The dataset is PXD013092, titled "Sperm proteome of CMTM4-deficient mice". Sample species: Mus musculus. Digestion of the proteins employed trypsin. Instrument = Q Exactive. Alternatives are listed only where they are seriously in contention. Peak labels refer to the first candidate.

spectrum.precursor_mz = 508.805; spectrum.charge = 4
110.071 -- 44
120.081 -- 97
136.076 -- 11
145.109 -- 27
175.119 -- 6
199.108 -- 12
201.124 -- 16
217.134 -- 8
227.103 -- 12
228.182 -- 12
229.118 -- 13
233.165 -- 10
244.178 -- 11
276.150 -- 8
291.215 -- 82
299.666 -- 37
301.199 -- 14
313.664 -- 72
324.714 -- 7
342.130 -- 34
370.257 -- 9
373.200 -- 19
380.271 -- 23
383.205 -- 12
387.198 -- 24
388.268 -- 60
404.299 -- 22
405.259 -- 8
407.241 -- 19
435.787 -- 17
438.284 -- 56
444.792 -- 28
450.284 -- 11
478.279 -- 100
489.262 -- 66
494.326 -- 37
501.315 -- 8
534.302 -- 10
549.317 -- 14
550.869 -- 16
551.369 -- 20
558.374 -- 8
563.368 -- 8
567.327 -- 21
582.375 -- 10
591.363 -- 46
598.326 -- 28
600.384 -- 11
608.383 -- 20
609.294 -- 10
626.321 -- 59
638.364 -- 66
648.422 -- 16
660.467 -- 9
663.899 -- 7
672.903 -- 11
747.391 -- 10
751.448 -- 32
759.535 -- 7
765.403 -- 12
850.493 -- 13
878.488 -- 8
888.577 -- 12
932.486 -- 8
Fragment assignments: [(291.215, "y1+"), (388.268, "y2+"), (660.467, "y3+"), (759.535, "y4+"), (380.271, "y4++"), (888.577, "y5+"), (444.792, "y5++"), (494.326, "y6++"), (550.869, "y7++"), (608.383, "y8++"), (672.903, "y9++"), (244.178, "b1+"), (407.241, "b2+"), (478.279, "b3+"), (591.363, "b4+"), (932.486, "b7+"), (370.257, "y2-H2O+"), (435.787, "y5-H2O++"), (663.899, "y9-H2O++"), (450.284, "a3+"), (563.368, "a4+"), (342.130, "internal PED"), (501.315, "internal EVK(+144.10)"), (600.384, "internal VEVK(+144.10)"), (136.076, "immonium Y"), (145.109, "tag ion"), (551.369, "y7++ isotope")]
Peptide call: (+144.10)-VYALPEDLVEVK(+144.10)PK(+144.10), secure
Monoisotopic mass: 2031.1981 Da; Share of listed intensity explained: 42%; Protein match: Plastin-3 (Pls3, Q99K51); Protein positions: 600-613; Neutral mass: 2031.191 Da; Order taken from the database: none